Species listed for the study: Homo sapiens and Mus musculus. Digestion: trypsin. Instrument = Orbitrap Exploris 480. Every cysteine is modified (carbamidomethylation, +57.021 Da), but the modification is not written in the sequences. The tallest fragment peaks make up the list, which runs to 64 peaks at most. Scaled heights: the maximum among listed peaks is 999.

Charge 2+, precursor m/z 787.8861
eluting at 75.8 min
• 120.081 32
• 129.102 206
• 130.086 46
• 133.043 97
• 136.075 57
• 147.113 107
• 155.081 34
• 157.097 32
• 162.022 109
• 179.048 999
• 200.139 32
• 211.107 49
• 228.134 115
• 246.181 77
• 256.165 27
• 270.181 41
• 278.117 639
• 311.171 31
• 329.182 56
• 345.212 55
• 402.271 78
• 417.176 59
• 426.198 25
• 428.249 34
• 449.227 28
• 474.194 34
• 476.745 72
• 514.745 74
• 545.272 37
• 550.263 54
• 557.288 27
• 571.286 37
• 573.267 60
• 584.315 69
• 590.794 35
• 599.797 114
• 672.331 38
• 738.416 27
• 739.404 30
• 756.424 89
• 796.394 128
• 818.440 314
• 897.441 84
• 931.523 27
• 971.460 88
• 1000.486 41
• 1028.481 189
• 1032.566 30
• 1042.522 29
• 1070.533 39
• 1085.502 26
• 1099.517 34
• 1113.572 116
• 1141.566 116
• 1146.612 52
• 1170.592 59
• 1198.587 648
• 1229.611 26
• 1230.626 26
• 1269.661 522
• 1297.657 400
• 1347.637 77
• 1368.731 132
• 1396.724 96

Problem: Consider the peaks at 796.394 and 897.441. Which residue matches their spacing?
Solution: Subtraction gives 101.047, which matches the residue mass of threonine (T) (101.048).

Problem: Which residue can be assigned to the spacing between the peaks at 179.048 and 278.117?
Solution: The gap is 99.069, which matches valine (V), residue mass 99.068.

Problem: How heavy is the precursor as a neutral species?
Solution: Using (m/z − 1.00728) × 2, the mass is 1573.758 Da.

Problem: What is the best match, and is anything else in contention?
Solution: VQAERPDTMLGVVC
Confidence: 99%
Lower-ranked matches: n/a

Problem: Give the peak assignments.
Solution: y1 at 179.05, b11 at 1198.59, y2 at 278.12, a12 at 1269.66, b12 at 1297.66, GV-CO internal at 129.10, b9 at 1028.48, a13 at 1368.73, b7 at 796.39, a10 at 1113.57, b10 at 1141.57, b2 at 228.13, b11^2+ at 599.80, imm(C(cam)) at 133.04, b13 at 1396.72, b8 at 897.44, y12 at 1347.64, b9^2+ at 514.75, b5 at 584.32, a11 at 1170.59, b2-NH3 at 211.11, a9 at 1000.49, LGV internal at 270.18, b10^2+ at 571.29, b11-H2O^2+ at 590.79, a2 at 200.14, GV internal at 157.10, b8^2+ at 449.23, GVV internal at 256.17

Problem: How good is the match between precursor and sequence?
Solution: The mass error is -1.0 ppm, as the calculated m/z is 787.8869.

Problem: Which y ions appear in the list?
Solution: y1, y2 and y12.

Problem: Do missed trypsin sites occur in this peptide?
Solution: It has none.

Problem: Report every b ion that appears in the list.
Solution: b2, b5, b7, b8, b9, b10, b11, b12 and b13.